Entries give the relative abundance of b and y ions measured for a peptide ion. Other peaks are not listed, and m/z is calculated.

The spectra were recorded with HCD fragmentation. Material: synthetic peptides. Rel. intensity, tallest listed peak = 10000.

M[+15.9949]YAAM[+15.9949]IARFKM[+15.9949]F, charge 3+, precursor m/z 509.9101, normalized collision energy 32
- 166.0863  8291 = y1
- 311.1060  4146 = b2
- 313.1216  7803 = y2
- 382.1431  2683 = b3
- 408.2153  975 = y6++
- 441.2166  1219 = y3
- 453.1802  1708 = b4
- 464.7573  3171 = y7++
- 538.2750  5854 = y8++
- 573.7936  9023 = y9++
- 609.3121  10000 = y10++
- 690.8438  1708 = y11++
- 744.3862  2439 = y5
- 815.4233  7075 = y6
- 928.5073  5122 = y7

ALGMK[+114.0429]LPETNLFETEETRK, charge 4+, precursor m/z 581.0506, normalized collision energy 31
- 147.1128  200 = y1
- 185.1284  2000 = b2
- 242.1499  700 = b3
- 373.1904  200 = b4
- 382.2009  300 = y6++
- 404.2616  400 = y3
- 446.7222  300 = y7++
- 520.2563  800 = y8++
- 528.2813  100 = b9++
- 531.9300  1700 = y13+++
- 533.3042  600 = y4
- 576.7984  600 = y9++
- 615.3283  800 = b5
- 633.8199  600 = y10++
- 650.3373  800 = y15+++
- 662.3468  700 = y5
- 684.3437  1899 = y11++
- 694.0175  300 = y16+++
- 713.0247  600 = y17+++
- 728.4124  700 = b6
- 748.8650  900 = y12++
- 750.7194  200 = y18+++
- 763.3945  1400 = y6
- 797.3914  10000 = y13++
- 853.9334  2500 = y14++
- 892.4371  1700 = y7
- 975.0024  300 = y15++
- 1039.5055  1600 = y8
- 1040.5226  900 = y16++
- 1152.5895  200 = y9
- 1266.6324  100 = y10
- 1367.6802  200 = y11

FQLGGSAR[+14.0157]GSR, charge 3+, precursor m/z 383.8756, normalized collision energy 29
- 175.1190  700 = y1
- 276.1343  1400 = b2
- 319.1725  500 = y3
- 324.1828  100 = y6++
- 352.6935  400 = y7++
- 381.2043  4800 = y8++
- 437.7463  10000 = y9++
- 501.7756  1600 = y10++

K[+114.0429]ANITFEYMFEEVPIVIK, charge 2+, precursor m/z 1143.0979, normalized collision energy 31
- 260.1969  1200 = y2
- 314.1823  2100 = b2
- 359.2653  1600 = y3
- 428.2252  2300 = b3
- 541.3093  3000 = b4
- 569.4021  10000 = y5
- 642.3569  1500 = b5
- 668.4705  1801 = y6
- 789.4254  1300 = b6
- 797.5131  600 = y7
- 918.4680  1200 = b7
- 926.5557  1000 = y8
- 1073.6241  1899 = y9
- 1081.5312  1400 = b8
- 1204.6646  1801 = y10
- 1212.5718  800 = b9
- 1367.7279  1500 = y11
- 1496.7705  1100 = y12
- 1643.8390  1400 = y13
- 1744.8866  1500 = y14

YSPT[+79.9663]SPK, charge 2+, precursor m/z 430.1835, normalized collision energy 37
- 147.1128  1600 = y1
- 244.1656  10000 = y2
- 251.1026  2000 = b2
- 305.1358  2200 = y5++
- 331.1976  3301 = y3
- 696.2964  300 = y6

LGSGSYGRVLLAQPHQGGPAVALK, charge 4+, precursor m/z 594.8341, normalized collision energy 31
- 147.1128  1757 = y1
- 171.1128  2568 = b2
- 258.1448  405 = b3
- 260.1969  1351 = y2
- 331.2340  946 = y3
- 425.2386  135 = y13+++
- 430.3024  135 = y4
- 489.2800  676 = y10++
- 495.7720  270 = b10++
- 537.8063  3108 = y11++
- 604.6916  270 = y18+++
- 637.3542  405 = y13++
- 655.4138  270 = y7
- 659.0460  405 = y19+++
- 688.0567  811 = y20+++
- 693.8962  405 = y14++
- 707.0639  1757 = y21+++
- 712.4352  1757 = y8
- 736.0746  4866 = y22+++
- 744.0746  270 = b23+++
- 755.0817  10000 = y23+++
- 799.9725  135 = y16++
- 840.4938  1216 = y9
- 877.4526  405 = b9
- 889.9684  405 = b18++
- 938.4948  405 = b19++
- 974.0134  811 = b20++
- 977.5527  540 = y10
- 990.5367  270 = b10
- 1059.0662  405 = b22++
- 1074.6055  1216 = y11

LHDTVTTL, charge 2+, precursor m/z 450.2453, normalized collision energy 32
- 132.1019  10000 = y1
- 233.1496  8198 = y2
- 251.1503  7598 = b2
- 366.1772  4099 = b3
- 467.2249  5601 = b4
- 566.2933  3799 = b5
- 649.3403  5801 = y6
- 667.3409  1801 = b6
- 768.3887  600 = b7

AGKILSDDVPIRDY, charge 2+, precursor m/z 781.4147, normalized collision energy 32
- 129.0659  200 = b2
- 182.0812  200 = y1
- 257.1608  4800 = b3
- 370.2449  10000 = b4
- 453.2092  700 = y3
- 483.3289  2400 = b5
- 566.2933  100 = y4
- 570.3610  500 = b6
- 663.3461  4099 = y5
- 685.3879  200 = b7
- 690.8777  100 = b13++
- 717.3854  400 = y12++
- 745.8961  100 = y13++
- 762.4145  3601 = y6
- 800.4149  400 = b8
- 877.4414  1600 = y7
- 899.4833  400 = b9
- 992.4683  1100 = y8
- 1079.5004  4299 = y9
- 1192.5845  4600 = y10
- 1305.6685  1600 = y11

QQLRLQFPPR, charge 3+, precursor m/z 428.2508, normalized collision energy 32
- 175.1190  5576 = y1
- 185.1159  820 = y3++
- 272.1717  2622 = y2
- 369.2245  10000 = y3
- 457.2720  4263 = y7++
- 457.7640  2131 = b7++
- 513.8140  9019 = y8++
- 516.2929  5244 = y4
- 554.8167  328 = b9++
- 577.8433  2788 = y9++
- 639.3937  2131 = b5
- 644.3515  1147 = y5
- 757.4355  1803 = y6

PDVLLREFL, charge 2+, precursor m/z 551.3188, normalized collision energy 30
- 132.1019  600 = y1
- 213.0870  10000 = b2
- 279.1703  600 = y2
- 312.1554  6201 = b3
- 412.2372  1801 = b7++
- 425.2395  1200 = b4
- 485.7715  900 = b8++
- 564.3140  2300 = y4
- 677.3981  5601 = y5
- 694.4246  500 = b6
- 790.4822  7798 = y6
- 823.4672  1500 = b7
- 889.5505  7100 = y7
- 970.5356  700 = b8
- 1004.5775  8101 = y8